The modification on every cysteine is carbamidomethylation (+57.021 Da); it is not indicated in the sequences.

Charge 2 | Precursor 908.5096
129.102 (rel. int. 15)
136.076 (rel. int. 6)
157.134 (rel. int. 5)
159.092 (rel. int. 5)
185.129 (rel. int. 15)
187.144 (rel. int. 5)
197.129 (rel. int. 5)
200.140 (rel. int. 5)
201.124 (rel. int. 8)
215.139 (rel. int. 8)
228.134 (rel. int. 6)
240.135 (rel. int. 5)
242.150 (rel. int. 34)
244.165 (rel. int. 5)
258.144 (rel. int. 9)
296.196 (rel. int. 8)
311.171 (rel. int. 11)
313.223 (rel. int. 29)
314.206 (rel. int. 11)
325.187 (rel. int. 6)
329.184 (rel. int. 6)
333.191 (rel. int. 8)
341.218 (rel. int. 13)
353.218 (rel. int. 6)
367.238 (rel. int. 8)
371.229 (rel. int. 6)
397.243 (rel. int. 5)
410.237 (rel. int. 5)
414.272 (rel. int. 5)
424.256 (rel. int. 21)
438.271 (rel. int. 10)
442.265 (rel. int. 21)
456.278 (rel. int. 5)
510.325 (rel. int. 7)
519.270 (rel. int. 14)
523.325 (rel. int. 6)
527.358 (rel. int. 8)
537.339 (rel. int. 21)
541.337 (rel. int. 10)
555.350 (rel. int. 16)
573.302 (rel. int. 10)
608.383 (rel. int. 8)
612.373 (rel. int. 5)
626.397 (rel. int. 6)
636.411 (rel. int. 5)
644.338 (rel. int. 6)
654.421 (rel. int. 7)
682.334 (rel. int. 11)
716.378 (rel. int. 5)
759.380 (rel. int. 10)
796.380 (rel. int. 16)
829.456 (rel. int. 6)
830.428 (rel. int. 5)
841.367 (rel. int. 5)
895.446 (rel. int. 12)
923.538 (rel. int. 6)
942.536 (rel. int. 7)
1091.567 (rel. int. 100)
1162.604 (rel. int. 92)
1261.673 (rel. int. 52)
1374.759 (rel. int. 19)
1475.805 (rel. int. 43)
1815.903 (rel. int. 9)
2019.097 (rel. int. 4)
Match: LAGVTLVAPVVNYWWK
Probability correct: 0.99
Lower-ranked matches: nothing close
Modifications: none
Formula: C90H134N20O20
Precursor mass error: -2.0 ppm
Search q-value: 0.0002
Precursor neutral mass: 1815.005 Da
Stretches of unproven order: L1-A2, P9-V10, W15-K16
Assigned peaks: 333.191: y2 | 519.270: y3 | 682.334: y4 | 796.380: y5 | 895.446: y6 | 1091.567: y8 | 1162.604: y9 | 1261.673: y10 | 1374.759: y11 | 1475.805: y12 | 185.129: b2 | 242.150: b3 | 341.218: b4 | 442.265: b5 | 555.350: b6 | 654.421: b7 | 129.102: y1-H2O | 424.256: b5-H2O | 537.339: b6-H2O | 636.411: b7-H2O | 157.134: a2 | 313.223: a4 | 414.272: a5 | 527.358: a6 | 187.144: int TL-CO | 197.129: int PV | 201.124: int VT | 215.139: int TL | 228.134: int AGV | 240.135: int GVT-H2O | 258.144: int GVT | 296.196: int PVV | 314.206: int VTL | 329.184: int AGVT | 371.229: int GVTL | 410.237: int PVVN | 573.302: int PVVNY | 759.380: int PVVNYW | 136.076: immonium Y | 159.092: immonium W

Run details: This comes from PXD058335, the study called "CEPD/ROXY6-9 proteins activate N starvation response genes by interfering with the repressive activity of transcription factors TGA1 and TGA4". Sample from Arabidopsis thaliana. Sample details: strain: Col-0; material: root; treatment: biotin 150 µM, 1 h; extract: streptavidin pull-down of biotinylated proteins. For digestion, trypsin was used. What were the spectra measured on? Q Exactive HF. Peaks come from MaxQuant's processed lists, in which most multiply charged fragments are given as 1+.